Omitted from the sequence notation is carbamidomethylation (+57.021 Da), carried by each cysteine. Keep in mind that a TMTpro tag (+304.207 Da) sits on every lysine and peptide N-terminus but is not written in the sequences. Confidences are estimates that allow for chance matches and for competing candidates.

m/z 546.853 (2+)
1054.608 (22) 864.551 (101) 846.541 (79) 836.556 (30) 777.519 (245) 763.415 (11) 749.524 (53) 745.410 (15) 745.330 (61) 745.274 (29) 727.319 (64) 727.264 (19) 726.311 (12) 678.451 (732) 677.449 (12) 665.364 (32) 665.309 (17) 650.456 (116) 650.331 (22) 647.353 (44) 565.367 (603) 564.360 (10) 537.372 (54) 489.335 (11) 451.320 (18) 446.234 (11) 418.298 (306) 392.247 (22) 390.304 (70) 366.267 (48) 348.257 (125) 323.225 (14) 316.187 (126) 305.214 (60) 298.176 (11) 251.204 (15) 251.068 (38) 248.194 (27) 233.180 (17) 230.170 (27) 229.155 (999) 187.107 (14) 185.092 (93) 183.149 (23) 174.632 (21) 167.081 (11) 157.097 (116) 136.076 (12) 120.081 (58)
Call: LFLVSPL, 85% or IFLVSPI, 10%
Calculated mass: 1091.6915 Da
Matched intensity: 83%
Bond coverage: 5 of 6
Measured neutral mass: 1091.691 Da
Fragment ions, taking the likeliest candidate:
- 120.081: F immonium
- 157.097: internal-SP-CO
- 167.081: internal-SP-H2O
- 185.092: internal-SP
- 187.107: internal-VS
- 229.155: y2
- 298.176: y3-H2O
- 305.214: tag ion
- 316.187: y3
- 390.304: a1
- 418.298: b1
- 537.372: a2
- 565.367: b2
- 650.456: a3
- 678.451: b3
- 749.524: a4
- 777.519: b4
- 836.556: a5
- 846.541: b5-H2O
- 864.551: b5

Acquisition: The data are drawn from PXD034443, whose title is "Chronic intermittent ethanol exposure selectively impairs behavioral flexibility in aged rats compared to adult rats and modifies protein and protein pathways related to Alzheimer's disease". Source organism: Rattus norvegicus. Sample conditions: material: hippocampus; time: aged (70 weeks old at start); tmt mix: ethanol gavage and water gavage rats; fraction: 1. Proteins were digested with trypsin. Spectra from Q Exactive HF.